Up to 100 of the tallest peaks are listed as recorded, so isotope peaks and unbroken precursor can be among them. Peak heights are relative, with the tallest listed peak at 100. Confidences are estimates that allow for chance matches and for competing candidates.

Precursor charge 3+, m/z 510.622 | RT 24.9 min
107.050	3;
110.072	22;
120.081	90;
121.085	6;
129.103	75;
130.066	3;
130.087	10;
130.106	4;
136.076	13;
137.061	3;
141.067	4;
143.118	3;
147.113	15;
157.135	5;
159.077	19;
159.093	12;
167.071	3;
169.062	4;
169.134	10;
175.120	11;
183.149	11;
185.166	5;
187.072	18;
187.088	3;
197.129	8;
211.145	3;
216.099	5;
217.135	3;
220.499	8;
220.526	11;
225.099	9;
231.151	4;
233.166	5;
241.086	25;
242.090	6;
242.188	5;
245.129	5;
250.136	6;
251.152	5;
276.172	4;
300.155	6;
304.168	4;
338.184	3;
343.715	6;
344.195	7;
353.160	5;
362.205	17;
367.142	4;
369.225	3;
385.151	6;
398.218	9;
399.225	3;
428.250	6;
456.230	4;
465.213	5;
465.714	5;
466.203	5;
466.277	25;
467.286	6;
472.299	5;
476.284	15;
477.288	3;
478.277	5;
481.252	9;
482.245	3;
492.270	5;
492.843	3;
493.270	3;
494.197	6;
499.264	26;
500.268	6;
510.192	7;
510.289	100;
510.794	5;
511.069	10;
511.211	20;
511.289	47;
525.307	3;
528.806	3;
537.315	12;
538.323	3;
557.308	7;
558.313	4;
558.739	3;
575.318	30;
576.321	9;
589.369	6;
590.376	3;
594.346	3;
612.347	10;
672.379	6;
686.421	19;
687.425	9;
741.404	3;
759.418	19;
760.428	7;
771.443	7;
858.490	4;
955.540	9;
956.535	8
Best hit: DAIKFPVFIHSQK - 0.99
Mods: none | Formula: C73H112N18O18 | Theoretical neutral mass: 1528.8402 Da | Matched intensity: 51% | Bond coverage: 10 of 12 | Source protein: Catalase T (CTT1, P06115) | Protein positions: 146-158 | Organism: Saccharomyces cerevisiae | Precursor neutral mass: 1528.844 Da | Order taken from the database: D1-A2, S11-Q12
Peak labels: 120.081 (immonium F), 129.103 (y1-18), 575.318 (b5), 499.264 (y4), 110.072 (immonium H), 159.077 (a2), 759.418 (y6), 187.072 (b2), 362.205 (y3), 147.113 (y1), 612.347 (y5), 130.087 (y1-17), 169.134 (int(PV-28)), 955.540 (y8), 398.218 (int(FIH)), 225.099 (int(HS)), 481.252 (y4-18), 576.321 (b5 iso1), 197.129 (int(PV)), 557.308 (b5-18), 344.195 (y3-18), 760.428 (y6 iso1), 771.443 (b7), 121.085 (immonium F iso1), 250.136 (y4^2), 428.250 (b4), 672.379 (b6), 500.268 (y4 iso1), 300.155 (b3), 245.129 (int(FP)), 242.188 (int(IK)), 478.277 (y8^2), 216.099 (int(SQ)), 353.160 (int(HSQ)), 251.152 (int(IH)), 558.313 (b5-18 iso1), 130.106 (y1-18 iso1), 276.172 (int(KF)), 858.490 (y7), 169.062 (b2-18), 217.135 (int(FP-28)), 338.184 (int(IHS)), 741.404 (y6-18), 594.346 (y5-18), 399.225 (int(FIH) iso1), 482.245 (y4-17)

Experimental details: This sample is of Saccharomyces cerevisiae origin. Sample conditions: strain: BY4741; material: anti-HA immunoprecipitate of cell lysate; genotype: rub1 deletion expressing HA-tagged P. falciparum NEDD8; treatment: anti-HA immunoprecipitation; medium: YPD; extract: in-gel tryptic digest. Cleaved with trypsin. Acquisition details: instrument Q Exactive HF, fragmentation HCD.